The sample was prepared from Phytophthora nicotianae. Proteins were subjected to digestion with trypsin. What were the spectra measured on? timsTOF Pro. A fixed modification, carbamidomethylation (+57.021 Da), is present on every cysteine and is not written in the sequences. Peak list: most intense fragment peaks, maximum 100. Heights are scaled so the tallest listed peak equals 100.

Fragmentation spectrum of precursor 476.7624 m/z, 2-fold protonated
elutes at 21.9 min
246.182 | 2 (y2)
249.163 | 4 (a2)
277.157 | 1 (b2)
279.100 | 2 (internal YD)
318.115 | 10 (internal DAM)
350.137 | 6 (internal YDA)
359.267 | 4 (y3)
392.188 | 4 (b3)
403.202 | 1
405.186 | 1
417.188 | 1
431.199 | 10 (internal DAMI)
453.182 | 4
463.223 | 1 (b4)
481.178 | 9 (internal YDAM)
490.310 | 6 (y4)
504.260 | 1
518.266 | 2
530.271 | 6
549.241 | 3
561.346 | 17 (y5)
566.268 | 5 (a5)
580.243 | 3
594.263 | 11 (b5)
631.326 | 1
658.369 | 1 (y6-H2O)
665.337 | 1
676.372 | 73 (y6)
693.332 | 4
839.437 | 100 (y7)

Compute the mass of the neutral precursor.
951.510 Da, where the mass equals 2 times (m/z − 1.00728).

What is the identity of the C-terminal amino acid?
K, that is, lysine.

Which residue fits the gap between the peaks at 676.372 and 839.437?
The distance between the peaks is 163.065, which fits the residue mass of tyrosine (Y), 163.063.

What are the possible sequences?
IYDAMIVK
Match confidence: confident

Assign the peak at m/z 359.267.
What appears at m/z 359.267 is y3, namely the last 3 residues (IVK), charge 1+.

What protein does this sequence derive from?
Alpha-N-acetylglucosaminidase (AM587_10013966, A0A0W8DC69), residues 32 to 39; the same sequence is also encoded elsewhere (other genes: 4).

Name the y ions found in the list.
y2, y3, y4, y5, y6 and y7.

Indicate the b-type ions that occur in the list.
b2, b3, b4 and b5.